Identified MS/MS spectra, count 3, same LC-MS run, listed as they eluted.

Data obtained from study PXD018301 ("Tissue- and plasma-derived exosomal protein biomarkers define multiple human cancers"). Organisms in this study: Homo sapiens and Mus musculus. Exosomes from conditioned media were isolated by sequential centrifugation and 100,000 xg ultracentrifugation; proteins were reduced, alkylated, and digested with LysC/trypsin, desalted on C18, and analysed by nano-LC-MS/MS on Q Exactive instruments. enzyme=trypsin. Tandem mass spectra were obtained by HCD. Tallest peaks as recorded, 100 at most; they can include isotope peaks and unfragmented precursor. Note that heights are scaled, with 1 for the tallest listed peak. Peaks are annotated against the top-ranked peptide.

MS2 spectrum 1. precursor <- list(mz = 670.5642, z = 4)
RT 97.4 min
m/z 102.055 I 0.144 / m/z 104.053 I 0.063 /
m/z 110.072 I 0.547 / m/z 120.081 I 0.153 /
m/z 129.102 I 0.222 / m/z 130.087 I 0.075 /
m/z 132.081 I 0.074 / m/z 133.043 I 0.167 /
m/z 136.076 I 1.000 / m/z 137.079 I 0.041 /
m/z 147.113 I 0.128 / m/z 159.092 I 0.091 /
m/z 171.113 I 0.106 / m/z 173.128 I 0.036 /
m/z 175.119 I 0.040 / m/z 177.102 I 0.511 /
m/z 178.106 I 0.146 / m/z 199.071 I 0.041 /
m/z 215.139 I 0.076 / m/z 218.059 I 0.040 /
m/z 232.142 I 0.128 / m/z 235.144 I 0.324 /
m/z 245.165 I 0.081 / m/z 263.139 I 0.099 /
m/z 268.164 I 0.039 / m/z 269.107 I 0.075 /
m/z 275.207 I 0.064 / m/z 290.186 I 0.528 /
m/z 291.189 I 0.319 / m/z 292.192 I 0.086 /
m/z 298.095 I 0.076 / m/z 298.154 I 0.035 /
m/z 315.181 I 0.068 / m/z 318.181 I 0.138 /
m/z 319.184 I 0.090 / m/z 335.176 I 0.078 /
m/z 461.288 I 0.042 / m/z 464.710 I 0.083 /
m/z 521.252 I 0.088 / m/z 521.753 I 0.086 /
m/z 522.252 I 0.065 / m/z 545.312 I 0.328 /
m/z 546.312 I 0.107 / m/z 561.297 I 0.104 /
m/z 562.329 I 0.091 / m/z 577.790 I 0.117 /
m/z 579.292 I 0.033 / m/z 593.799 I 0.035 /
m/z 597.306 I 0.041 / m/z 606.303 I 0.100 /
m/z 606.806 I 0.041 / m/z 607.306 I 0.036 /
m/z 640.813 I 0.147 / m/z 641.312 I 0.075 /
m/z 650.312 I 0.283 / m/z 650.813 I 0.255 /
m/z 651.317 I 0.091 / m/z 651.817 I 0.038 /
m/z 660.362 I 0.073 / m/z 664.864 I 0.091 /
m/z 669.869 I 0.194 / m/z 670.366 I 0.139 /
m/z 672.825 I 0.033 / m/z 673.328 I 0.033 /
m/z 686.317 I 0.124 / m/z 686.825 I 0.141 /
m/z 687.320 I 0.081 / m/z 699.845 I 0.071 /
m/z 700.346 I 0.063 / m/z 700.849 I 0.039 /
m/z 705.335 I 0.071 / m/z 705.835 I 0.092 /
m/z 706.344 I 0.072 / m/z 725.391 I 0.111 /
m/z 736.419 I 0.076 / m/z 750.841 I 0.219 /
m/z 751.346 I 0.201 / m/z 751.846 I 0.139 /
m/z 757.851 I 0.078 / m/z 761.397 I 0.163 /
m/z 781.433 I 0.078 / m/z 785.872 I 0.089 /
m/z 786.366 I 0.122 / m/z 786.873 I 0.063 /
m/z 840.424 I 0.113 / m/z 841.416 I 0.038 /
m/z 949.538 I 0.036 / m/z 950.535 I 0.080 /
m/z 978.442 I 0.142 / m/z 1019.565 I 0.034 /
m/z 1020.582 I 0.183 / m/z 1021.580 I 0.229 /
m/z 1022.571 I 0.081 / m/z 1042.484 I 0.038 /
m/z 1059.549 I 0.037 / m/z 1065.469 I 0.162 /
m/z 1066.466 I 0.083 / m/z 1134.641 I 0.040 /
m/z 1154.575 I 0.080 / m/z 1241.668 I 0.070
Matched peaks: 147.113 [y1 +K]; 335.176 [y3 +GM]; 545.312 [y5 +PL]; 761.397 [y7 +SE]; 978.442 [y9 +GC[Carbamidomethyl]]; 1065.469 [y10 +S]; 298.095 [b2 +HC[Carbamidomethyl]]; 464.710 [b7++]; 521.252 [b8++ +L]; 1154.575 [b9 +L]; 577.790 [b9++]; 606.303 [b10++ +G]; 686.317 [b11++ +C[Carbamidomethyl]]; 750.841 [b12++ +E]; 129.102 [y1-H2O]; 130.087 [y1-NH3]; 650.312 [b5-H2O]; 597.306 [b10-H2O++]; 268.164 [int PLG]; 102.055 [imm E]; 104.053 [imm M]; 110.072 [imm H]; 133.043 [imm C(cam)]; 521.753 [b8++ 13C]; 522.252 [b8++ 13C2]; 546.312 [y5 13C]; 606.806 [b10++ 13C]; 607.306 [b10++ 13C2]; 651.317 [b5-H2O 13C]; 686.825 [b11++ 13C]; 687.320 [b11++ 13C2]; 751.346 [b12++ 13C]; 751.846 [b12++ 13C2]; 1066.466 [y10 13C]
First choice: HC[Carbamidomethyl]TLRMELLGC[Carbamidomethyl]ELSGC[Carbamidomethyl]SEPLGMK with an M+1 precursor
Estimated confidence: 99%
Modifications: carbamidomethylation on C2, carbamidomethylation on C11 and carbamidomethylation on C16; Chemical formula: C109H184N32O36S5; Order not fixed by the main ion series: H1-C2, T3-E7, G15-C16, S17-E18, P19-L20, G21-M22

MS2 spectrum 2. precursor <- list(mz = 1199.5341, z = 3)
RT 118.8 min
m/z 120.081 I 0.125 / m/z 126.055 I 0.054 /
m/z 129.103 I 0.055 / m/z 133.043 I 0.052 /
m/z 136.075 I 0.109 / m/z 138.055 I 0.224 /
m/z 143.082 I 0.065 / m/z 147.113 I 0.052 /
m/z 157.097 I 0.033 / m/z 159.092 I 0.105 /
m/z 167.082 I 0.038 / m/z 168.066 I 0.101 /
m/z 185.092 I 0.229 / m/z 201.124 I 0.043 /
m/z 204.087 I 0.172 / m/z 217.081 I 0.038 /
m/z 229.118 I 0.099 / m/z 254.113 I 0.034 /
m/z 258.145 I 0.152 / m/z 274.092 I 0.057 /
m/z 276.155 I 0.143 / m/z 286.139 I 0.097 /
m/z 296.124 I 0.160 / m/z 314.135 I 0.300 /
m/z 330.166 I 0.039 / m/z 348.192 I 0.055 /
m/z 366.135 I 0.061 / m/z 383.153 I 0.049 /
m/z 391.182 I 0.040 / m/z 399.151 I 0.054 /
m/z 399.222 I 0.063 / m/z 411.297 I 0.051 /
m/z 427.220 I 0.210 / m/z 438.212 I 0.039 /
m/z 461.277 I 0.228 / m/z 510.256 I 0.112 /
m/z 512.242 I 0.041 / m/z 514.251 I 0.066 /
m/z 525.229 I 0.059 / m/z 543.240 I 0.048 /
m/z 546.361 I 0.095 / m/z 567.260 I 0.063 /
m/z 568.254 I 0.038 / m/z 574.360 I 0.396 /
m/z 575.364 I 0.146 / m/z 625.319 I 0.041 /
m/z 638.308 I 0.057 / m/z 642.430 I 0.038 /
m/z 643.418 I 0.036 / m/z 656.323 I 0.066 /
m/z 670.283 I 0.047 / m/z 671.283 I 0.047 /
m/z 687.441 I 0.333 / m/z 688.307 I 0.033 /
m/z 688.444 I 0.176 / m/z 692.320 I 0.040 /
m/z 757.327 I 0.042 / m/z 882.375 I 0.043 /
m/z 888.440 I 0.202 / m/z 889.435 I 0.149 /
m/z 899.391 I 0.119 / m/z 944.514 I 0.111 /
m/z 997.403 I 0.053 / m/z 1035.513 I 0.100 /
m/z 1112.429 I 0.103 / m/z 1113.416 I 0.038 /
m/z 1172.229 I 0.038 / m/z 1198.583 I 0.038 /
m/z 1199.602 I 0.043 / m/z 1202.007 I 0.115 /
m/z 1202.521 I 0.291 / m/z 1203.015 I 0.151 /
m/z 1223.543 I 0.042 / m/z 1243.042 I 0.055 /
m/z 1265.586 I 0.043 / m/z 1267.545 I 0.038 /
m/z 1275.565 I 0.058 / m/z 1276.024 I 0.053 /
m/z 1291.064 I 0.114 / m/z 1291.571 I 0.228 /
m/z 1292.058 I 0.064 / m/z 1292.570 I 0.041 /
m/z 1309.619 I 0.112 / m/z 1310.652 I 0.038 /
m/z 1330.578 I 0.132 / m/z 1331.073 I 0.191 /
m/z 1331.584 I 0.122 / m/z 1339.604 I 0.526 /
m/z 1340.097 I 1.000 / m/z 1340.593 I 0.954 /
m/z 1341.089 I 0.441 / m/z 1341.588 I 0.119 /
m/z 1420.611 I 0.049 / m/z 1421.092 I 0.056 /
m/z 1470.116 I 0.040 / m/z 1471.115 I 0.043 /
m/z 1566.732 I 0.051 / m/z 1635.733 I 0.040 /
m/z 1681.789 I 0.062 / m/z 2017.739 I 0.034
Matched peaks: 147.113 [y1 +K]; 276.155 [y2 +E]; 391.182 [y3 +D]; 944.514 [y8]; 1309.619 [y11 +SYD]; 1566.732 [y13 +AW]; 1681.789 [y14 +D]; 1291.064 [y21++]; 1339.604 [y22++ +P]; 1470.116 [y24++ +TC[Carbamidomethyl]]; 143.082 [b2 +AA]; 543.240 [b6]; 656.323 [b7 +L]; 129.103 [y1-H2O]; 258.145 [y2-H2O]; 1330.578 [y22-H2O++]; 525.229 [b6-H2O]; 638.308 [b7-H2O]; 899.391 [b9-H2O]; 286.139 [int AVD]; 296.124 [int PSE-H2O]; 314.135 [int PSE]; 330.166 [int SEL]; 427.220 [int PSEL]; 438.212 [int PPGW]; 133.043 [imm C(cam)]; 136.075 [imm Y]; 159.092 [imm W]; 1291.571 [y21++ 13C]; 1331.073 [y22-H2O++ 13C]; 1331.584 [y22-H2O++ 13C2]; 1340.097 [y22++ 13C]; 1340.593 [y22++ 13C2]; 1341.089 [y22++ 13C3]
First choice: AASPSELTC[Carbamidomethyl]PPGWEWEDDAWSYDINRAVDEK with an M+2 precursor
Estimated confidence: 90%
Modifications: carbamidomethylation on C9; Chemical formula: C158H224N40O55S; Protein match: Myoferlin (MYOF, Q9NZM1); Location: 961-991; Order not fixed by the main ion series: S3-E6, T8-C9, P11-D17, A19-W20, S21-D23, I24-V28

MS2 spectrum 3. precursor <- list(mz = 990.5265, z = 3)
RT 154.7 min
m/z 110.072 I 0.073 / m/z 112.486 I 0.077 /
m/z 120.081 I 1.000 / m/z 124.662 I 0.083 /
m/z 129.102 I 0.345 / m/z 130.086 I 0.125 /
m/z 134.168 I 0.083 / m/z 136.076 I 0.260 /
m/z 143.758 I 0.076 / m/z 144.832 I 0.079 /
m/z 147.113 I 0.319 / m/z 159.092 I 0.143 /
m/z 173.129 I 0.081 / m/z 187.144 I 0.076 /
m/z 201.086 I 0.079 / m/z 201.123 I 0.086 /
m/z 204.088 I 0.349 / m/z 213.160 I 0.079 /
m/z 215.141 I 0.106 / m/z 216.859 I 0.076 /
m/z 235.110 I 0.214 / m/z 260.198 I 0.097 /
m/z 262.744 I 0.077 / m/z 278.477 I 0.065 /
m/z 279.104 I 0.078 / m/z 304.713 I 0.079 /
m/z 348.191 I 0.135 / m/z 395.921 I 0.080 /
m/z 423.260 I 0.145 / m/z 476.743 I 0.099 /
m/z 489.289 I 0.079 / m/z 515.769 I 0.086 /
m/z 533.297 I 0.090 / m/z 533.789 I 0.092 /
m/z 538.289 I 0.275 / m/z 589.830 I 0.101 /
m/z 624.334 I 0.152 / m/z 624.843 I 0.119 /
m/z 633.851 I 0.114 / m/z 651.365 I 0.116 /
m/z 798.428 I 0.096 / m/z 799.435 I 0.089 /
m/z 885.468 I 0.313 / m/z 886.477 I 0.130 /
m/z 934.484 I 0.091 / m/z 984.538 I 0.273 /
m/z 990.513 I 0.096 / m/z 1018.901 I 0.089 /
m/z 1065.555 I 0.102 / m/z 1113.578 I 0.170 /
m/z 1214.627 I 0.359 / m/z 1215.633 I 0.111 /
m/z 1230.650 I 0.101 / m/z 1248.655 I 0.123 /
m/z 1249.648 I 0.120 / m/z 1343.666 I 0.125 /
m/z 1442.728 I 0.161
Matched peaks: 147.113 [y1 +K]; 260.198 [y2 +I]; 423.260 [y3 +Y]; 538.289 [y4 +D]; 651.365 [y5 +L]; 798.428 [y6 +F]; 885.468 [y7 +S]; 984.538 [y8 +V]; 1113.578 [y9 +E]; 1214.627 [y10 +T]; 1343.666 [y11 +E]; 1442.728 [y12 +V]; 476.743 [b9++]; 1065.555 [b10 +L]; 589.830 [b11++ +L]; 129.102 [y1-H2O]; 130.086 [y1-NH3]; 1248.655 [b12-NH3]; 624.334 [b12-H2O++]; 173.129 [int TV-CO]; 201.123 [int TV]; 213.160 [int LV]; 348.191 [int LSF]; 120.081 [imm F]; 136.076 [imm Y]; 799.435 [y6 13C]; 886.477 [y7 13C]; 1215.633 [y10 13C]; 1249.648 [b12-NH3 13C]
First choice: KYTNSGTVTLLSFLVETEVSFLDYIK with an M+2 precursor
Estimated confidence: 99%
Modifications: none; Chemical formula: C138H215N29O43; Order not fixed by the main ion series: K1-T9, S12-L14